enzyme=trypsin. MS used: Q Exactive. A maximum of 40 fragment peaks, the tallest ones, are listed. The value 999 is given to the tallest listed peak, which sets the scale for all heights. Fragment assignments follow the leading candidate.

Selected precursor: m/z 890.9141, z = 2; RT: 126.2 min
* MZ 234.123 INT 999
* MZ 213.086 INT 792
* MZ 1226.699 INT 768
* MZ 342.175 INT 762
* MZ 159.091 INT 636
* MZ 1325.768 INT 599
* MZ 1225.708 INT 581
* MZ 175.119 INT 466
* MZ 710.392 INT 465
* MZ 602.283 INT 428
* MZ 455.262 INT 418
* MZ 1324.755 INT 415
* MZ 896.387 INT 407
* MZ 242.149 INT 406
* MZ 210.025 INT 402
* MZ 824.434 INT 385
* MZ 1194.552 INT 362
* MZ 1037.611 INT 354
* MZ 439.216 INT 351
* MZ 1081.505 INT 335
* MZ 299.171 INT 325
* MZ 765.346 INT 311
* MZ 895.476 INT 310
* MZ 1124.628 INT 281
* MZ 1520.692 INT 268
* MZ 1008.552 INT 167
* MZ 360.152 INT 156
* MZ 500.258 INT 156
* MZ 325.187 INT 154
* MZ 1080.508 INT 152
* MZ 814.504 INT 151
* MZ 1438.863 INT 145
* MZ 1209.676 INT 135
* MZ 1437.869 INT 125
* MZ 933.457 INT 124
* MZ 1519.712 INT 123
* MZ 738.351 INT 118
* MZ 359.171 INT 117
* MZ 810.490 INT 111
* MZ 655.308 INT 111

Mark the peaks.
439.22 y3 +YEK; 602.28 y4 +Y; 765.35 y5 +Y; 896.39 y6 +M; 1080.51 y8 +AL; 1194.55 y9 +N; 1519.71 y12 +PDL; 359.17 b3 +NFP; 234.12 a2; 299.17 int(LNA)

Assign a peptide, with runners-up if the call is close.
NFPDLNALMYYYEK (high)

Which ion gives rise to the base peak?
At m/z 234.123: a2, corresponding to the first 2 residues (NF), charge 1+, minus CO.